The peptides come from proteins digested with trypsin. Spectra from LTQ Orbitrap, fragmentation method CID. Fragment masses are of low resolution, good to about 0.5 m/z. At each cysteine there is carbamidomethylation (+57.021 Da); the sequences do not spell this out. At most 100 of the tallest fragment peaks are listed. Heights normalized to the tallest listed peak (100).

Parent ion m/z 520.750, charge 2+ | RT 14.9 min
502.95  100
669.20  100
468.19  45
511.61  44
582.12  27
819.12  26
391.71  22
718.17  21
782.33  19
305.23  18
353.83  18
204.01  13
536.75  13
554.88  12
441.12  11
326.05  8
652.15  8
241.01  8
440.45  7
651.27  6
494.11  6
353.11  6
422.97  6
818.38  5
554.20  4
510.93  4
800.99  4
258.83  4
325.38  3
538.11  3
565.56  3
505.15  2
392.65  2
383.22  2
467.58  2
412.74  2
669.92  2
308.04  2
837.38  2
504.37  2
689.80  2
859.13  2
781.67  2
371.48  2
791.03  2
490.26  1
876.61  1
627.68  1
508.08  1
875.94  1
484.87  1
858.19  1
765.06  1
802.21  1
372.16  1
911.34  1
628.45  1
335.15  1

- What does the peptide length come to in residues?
  Residue count: 9.

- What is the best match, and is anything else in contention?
  EEISNYTGK
ID confidence: confident, 99%

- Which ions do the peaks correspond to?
  y2 204.01, b2-H2O 241.01, y3 305.23, y6-H2O^2 326.05, y7^2 391.71, b4-H2O 441.12, y4 468.19, precursor-H2O^2 511.61, y5 582.12, y6-H2O 651.27, y6-NH3 652.15, y6 669.20, b6-H2O 718.17, y7 782.33

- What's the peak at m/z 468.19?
  mz=468.19; ion=y4; description=the last 4 residues (YTGK), charge 1+

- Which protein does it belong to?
  Aldehyde-alcohol dehydrogenase (C8U37_1337, A0A2T5I843), residues 19 to 27.